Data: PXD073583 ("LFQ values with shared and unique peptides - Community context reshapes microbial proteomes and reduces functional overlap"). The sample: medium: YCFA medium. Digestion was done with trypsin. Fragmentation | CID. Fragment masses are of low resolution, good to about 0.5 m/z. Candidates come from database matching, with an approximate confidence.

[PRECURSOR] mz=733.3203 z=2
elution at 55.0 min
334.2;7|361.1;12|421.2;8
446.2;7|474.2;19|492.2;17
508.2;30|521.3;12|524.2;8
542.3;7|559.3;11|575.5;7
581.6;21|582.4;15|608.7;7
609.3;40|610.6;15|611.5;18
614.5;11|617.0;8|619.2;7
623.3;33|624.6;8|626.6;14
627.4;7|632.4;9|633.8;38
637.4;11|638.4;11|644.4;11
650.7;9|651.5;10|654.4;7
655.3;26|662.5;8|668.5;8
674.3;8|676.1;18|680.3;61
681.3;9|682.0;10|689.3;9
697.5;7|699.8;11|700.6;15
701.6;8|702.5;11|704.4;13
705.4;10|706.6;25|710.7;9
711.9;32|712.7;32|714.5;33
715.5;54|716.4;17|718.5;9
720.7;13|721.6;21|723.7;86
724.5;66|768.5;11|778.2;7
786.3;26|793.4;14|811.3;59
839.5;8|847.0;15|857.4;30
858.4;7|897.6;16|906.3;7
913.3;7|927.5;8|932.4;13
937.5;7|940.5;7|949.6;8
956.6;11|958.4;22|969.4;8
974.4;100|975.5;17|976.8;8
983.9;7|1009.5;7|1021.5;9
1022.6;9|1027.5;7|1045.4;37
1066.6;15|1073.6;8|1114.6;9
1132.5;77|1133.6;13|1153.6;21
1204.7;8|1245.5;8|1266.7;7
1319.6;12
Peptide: GYISAYMATDMDK
Probability: 0.99
Lower-ranked matches: -
Modified residues: none; Bond coverage: 10 of 12; Organism: Butyrivibrio fibrisolvens
Peak assignments:
mz,ion
334.2,b3
421.2,b4
474.2,b5-H2O
492.2,b5
508.2,y4
609.3,y5
623.3,y11^2
655.3,b6
680.3,y6
681.3,y6 M+1
786.3,b7
811.3,y7
839.5,b8-H2O
857.4,b8
858.4,b8 M+1
940.5,b9-H2O
958.4,b9
974.4,y8
975.5,y8 M+1
1027.5,y9-H2O
1045.4,y9
1073.6,b10
1132.5,y10
1133.6,y10 M+1
1245.5,y11
1319.6,b12